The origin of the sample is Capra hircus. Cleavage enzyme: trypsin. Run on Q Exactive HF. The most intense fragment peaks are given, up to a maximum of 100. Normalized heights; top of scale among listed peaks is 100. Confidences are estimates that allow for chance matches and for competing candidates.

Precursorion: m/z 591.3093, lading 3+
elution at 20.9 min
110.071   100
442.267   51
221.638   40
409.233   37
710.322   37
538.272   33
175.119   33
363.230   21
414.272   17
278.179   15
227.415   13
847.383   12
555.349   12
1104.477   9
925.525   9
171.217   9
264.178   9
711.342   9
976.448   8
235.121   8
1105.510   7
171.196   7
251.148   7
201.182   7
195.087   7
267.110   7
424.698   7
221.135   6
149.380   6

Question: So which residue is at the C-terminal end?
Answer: Arginine [R].

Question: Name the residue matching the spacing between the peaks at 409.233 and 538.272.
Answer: Subtraction gives 129.039, which matches the residue mass of glutamate (E) (129.043).

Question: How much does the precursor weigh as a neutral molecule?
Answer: 1770.906 Da, obtained as 3 × (m/z − 1.00728).

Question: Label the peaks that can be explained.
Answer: y1 175.119; y3 409.233; y4 538.272; y6 710.322; y7 847.383; y10 1104.477; b1 442.267; b1^2 221.638; b2 555.349; b2^2 278.179; b4^2 363.230; b6 925.525; a1 414.272; int HG 195.087; int EH 267.110; immonium H 110.071

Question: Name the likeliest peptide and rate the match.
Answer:
1) (itraq8)-HLLGAEHGDEPHR	99%

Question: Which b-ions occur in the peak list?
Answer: b1, b2, b4 and b6.

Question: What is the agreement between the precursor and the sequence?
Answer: -0.4 ppm, based on a calculated m/z of 591.3096.